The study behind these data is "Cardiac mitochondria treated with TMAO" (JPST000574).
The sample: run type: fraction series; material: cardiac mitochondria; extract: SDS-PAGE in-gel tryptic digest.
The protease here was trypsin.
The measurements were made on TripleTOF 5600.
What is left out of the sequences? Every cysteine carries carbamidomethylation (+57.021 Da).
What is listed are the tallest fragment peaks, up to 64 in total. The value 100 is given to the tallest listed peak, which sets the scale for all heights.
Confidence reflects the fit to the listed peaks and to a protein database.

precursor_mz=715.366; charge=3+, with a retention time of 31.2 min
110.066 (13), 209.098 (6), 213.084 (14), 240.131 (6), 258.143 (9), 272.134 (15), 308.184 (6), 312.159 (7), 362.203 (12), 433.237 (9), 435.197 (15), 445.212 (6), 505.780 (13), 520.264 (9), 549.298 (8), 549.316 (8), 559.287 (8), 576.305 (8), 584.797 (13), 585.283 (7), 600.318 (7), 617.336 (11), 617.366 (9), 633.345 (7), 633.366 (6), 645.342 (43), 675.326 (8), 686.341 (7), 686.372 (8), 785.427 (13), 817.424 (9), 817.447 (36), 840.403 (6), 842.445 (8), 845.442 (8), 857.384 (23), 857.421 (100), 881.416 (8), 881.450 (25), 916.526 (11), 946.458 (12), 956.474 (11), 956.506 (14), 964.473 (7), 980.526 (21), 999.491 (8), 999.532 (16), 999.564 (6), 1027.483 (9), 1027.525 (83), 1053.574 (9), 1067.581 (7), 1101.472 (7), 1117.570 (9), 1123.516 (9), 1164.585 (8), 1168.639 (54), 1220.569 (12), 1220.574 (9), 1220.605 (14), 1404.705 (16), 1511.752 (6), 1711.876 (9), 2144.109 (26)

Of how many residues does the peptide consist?
Its length is 19 residues.

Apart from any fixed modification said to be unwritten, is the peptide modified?
Yes, modified as follows: oxidation on M13.

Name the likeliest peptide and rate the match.
RDYPLPDVAHVTM(ox)LSASQK, probability 0.99

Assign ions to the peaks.
b3-18^2 = 209.098; y2-17 = 258.143; b2 = 272.134; y3 = 362.203; y4 = 433.237; b3 = 435.197; y5 = 520.264; y10^2 = 559.287; y6 = 633.366; b5 = 645.342; y8-64 = 817.447; b7-17 = 840.403; b7 = 857.421; y8 = 881.450; b8 = 956.474; y9 = 980.526; b18^2 = 999.491; a9 = 999.532; b9 = 1027.525; y10-64 = 1053.574; y10 = 1117.570; b10 = 1164.585; b13 = 1511.752; b15 = 1711.876